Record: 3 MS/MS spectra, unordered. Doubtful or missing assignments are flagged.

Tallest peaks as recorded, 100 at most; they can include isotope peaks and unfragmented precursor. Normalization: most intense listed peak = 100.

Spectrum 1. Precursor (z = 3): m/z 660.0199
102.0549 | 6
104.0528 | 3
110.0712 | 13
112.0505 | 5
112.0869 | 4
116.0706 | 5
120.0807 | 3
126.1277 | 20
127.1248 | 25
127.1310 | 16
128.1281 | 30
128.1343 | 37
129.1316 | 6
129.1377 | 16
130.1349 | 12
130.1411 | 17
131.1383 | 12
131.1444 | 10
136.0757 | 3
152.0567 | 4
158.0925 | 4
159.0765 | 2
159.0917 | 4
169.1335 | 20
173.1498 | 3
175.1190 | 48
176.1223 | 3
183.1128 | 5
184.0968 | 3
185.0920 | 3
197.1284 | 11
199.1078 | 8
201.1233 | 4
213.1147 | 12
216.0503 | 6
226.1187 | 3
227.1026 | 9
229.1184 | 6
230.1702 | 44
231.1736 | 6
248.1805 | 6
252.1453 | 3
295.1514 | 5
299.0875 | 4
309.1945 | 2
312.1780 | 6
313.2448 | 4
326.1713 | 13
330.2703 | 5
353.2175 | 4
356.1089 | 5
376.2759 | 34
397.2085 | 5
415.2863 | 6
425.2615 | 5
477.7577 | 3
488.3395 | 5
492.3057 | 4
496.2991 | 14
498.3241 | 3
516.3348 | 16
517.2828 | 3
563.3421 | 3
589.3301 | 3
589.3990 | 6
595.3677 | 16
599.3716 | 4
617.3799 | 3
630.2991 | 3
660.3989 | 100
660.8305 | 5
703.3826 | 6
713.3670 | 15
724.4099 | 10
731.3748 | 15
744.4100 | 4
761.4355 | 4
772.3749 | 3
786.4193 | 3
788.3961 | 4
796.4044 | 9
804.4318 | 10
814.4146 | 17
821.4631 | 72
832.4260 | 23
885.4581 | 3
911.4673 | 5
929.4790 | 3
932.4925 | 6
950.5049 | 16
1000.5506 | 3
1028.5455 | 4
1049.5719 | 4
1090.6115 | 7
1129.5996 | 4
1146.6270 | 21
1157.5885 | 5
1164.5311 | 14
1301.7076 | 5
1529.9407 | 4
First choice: [TMT6plex]-DTGK[Succinyl]TPVEPEVAIHR
Reliability: 90%
Peak annotations: 175.1190: y1; 312.1780: y2; 425.2615: y3; 496.2991: y4; 595.3677: y5; 724.4099: y6; 821.4631: y7; 950.5049: y8; 1049.5719: y9; 1146.6270: y10; 731.3748: b4; 832.4260: b5; 929.4790: b6; 1028.5455: b7; 1157.5885: b8; 158.0925: y1-17; 295.1514: y2-17; 804.4318: y7-17; 932.4925: y8-18; 1129.5996: y10-17; 713.3670: b4-18; 814.4146: b5-18; 911.4673: b6-18; 703.3826: a4; 1000.5506: a7; 159.0765: int TG; 169.1335: int PV-28; 197.1284: int PV; 199.1078: int TP; 201.1233: int VE-28; 227.1026: int EP; 229.1184: int VE; 326.1713: int PVE; 397.2085: int PEVA; 102.0549: immonium E; 110.0712: immonium H; 112.0869: immonium R-17; 230.1702: intact tag; 126.1277: reporter; 127.1248: reporter; 127.1310: reporter; 128.1281: reporter; 128.1343: reporter; 129.1316: reporter; 129.1377: reporter; 130.1349: reporter; 130.1411: reporter; 131.1383: reporter; 131.1444: reporter; 176.1223: y1 13C; 231.1736: intact tag 13C

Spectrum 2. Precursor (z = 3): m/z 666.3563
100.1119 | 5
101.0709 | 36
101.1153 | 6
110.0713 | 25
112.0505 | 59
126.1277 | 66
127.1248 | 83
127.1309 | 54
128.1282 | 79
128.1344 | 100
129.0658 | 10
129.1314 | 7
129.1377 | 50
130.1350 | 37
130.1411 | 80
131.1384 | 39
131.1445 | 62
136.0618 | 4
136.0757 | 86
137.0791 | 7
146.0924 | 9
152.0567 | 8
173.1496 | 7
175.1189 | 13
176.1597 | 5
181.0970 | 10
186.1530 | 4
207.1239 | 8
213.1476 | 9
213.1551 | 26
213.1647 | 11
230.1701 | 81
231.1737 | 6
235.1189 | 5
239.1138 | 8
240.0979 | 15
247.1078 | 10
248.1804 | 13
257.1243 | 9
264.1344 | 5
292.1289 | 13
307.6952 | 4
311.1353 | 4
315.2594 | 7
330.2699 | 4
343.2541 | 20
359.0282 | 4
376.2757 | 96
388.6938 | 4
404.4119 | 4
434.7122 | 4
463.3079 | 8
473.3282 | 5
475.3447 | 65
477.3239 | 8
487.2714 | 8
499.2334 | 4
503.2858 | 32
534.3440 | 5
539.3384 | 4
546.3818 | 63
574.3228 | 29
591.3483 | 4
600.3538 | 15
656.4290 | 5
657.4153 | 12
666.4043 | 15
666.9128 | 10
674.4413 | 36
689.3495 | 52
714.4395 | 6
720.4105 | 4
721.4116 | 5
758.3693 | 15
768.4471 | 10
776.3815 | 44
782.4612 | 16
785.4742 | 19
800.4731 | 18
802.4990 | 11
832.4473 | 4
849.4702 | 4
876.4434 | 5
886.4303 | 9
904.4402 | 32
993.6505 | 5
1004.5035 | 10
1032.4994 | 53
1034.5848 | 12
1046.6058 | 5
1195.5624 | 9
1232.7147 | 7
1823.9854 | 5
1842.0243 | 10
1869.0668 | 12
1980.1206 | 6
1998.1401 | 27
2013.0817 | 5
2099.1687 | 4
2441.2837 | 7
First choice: [TMT6plex]-IC[Carbamidomethyl]AN[Deamidated]SQQYQQAVK[TMT6plex]
Reliability: 99%
Peak annotations: 376.2757: y1; 475.3447: y2; 546.3818: y3; 674.4413: y4; 802.4990: y5; 343.2541: b1; 503.2858: b2; 574.3228: b3; 689.3495: b4; 776.3815: b5; 904.4402: b6; 1032.4994: b7; 1195.5624: b8; 656.4290: y4-18; 657.4153: y4-17; 785.4742: y5-17; 758.3693: b5-18; 886.4303: b6-18; 315.2594: a1; 876.4434: a6; 1004.5035: a7; 257.1243: int QQ; 264.1344: int QY-28; 292.1289: int QY; 101.0709: immonium Q; 136.0757: immonium Y; 230.1701: intact tag; 126.1277: reporter; 127.1248: reporter; 127.1309: reporter; 128.1282: reporter; 128.1344: reporter; 129.1314: reporter; 129.1377: reporter; 130.1350: reporter; 130.1411: reporter; 131.1384: reporter; 131.1445: reporter; 137.0791: immonium Y 13C; 231.1737: intact tag 13C

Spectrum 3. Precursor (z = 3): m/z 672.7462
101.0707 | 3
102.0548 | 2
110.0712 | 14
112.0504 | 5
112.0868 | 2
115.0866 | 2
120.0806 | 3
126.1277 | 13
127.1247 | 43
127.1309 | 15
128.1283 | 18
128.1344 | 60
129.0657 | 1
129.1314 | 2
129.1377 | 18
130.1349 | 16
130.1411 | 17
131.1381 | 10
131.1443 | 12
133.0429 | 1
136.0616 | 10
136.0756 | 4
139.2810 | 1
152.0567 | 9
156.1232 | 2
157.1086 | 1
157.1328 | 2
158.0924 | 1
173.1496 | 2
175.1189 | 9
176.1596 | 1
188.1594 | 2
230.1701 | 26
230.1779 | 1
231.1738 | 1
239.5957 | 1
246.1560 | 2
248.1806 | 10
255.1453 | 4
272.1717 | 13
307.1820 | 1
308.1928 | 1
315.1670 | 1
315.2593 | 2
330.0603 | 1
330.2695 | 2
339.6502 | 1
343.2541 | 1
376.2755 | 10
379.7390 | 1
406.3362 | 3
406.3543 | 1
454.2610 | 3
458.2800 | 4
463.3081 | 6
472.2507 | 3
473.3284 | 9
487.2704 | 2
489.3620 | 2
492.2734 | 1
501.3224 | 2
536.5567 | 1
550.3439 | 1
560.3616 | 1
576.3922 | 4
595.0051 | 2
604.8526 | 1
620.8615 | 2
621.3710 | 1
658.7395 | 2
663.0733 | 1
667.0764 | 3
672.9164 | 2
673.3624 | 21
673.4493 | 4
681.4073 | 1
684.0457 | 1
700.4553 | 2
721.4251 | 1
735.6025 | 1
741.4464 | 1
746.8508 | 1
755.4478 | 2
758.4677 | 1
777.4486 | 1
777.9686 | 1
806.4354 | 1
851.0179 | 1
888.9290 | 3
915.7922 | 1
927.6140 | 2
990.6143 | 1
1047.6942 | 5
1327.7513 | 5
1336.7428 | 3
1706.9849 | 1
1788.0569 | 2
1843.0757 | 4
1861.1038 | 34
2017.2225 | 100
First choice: [TMT6plex]-SAITRPTAVNSLISK[TMT6plex]
Reliability: 80%
Peak annotations: 376.2755: y1; 463.3081: y2; 576.3922: y3; 501.3224: b3; 758.4677: b5; 379.7390: b5^2+; 620.8615: b10^2+; 1327.7513: b11; 621.3710: y10-17^2+; 741.4464: b5-17; 473.3284: a3; 112.0868: immonium R-17; 230.1701: intact tag; 126.1277: reporter; 127.1247: reporter; 127.1309: reporter; 128.1283: reporter; 128.1344: reporter; 129.1314: reporter; 129.1377: reporter; 130.1349: reporter; 130.1411: reporter; 131.1381: reporter; 131.1443: reporter; 231.1738: intact tag 13C

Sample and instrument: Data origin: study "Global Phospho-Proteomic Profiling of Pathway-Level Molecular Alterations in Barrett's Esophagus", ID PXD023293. Sample origin: Homo sapiens. Digestion was done with trypsin. Instrument = Q Exactive HF-X. Fragment peaks have been charge-reduced to 1+ wherever their charge could be determined.